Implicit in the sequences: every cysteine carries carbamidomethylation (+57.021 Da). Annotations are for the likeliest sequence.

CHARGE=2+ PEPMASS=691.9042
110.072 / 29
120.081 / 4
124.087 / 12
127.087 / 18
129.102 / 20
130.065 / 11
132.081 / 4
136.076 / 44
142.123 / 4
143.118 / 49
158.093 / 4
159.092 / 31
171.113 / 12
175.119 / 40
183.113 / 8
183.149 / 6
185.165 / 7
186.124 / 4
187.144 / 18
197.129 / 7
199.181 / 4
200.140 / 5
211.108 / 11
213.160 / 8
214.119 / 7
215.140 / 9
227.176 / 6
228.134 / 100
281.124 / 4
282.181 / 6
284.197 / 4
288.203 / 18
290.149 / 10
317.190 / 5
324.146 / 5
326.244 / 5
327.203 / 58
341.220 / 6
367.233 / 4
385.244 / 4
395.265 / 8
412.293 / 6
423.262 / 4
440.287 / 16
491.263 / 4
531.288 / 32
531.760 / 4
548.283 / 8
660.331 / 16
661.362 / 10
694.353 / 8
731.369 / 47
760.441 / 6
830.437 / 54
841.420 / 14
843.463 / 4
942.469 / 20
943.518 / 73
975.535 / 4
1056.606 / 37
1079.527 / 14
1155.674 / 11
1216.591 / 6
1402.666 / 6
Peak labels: 175.119 (y1 +R); 290.149 (y2 +D); 531.288 (y5 +GAI); 660.331 (y6 +E); 731.369 (y7 +A); 830.437 (y8 +V); 943.518 (y9 +L); 1056.606 (y10 +I); 1155.674 (y11 +V); 228.134 (b2 +LN); 327.203 (b3 +V); 440.287 (b4 +I); 158.093 (y1-NH3); 211.108 (b2-NH3); 423.262 (b4-NH3); 200.140 (a2); 412.293 (a4); 143.118 (int(VA-CO)); 171.113 (int(VA)); 185.165 (int(VI-CO)); 186.124 (int(NV-CO)); 199.181 (int(IL-CO)); 213.160 (int(VI)); 214.119 (int(NV)); 227.176 (int(IL)); 284.197 (int(LVA)); 326.244 (int(VIL))
Proposed peptide: LNVILVAEGAIDR
ID confidence: near certain
Competing matches: nothing close
Theoretical neutral mass: 1381.7929 Da
Mass error: +0.7 ppm
Bond coverage: 9 of 12
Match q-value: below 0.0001
Protein: ATP-dependent 6-phosphofructokinase (DPMN_022614, A0A9D4NMT4)
Residues whose order the peaks leave open: L1-N2, G9-I11

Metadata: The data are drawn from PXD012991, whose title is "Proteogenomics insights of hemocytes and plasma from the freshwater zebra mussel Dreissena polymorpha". The biological source of the sample is Dreissena polymorpha. Enzymatic digestion was performed using trypsin. Acquisition instrument: Q Exactive.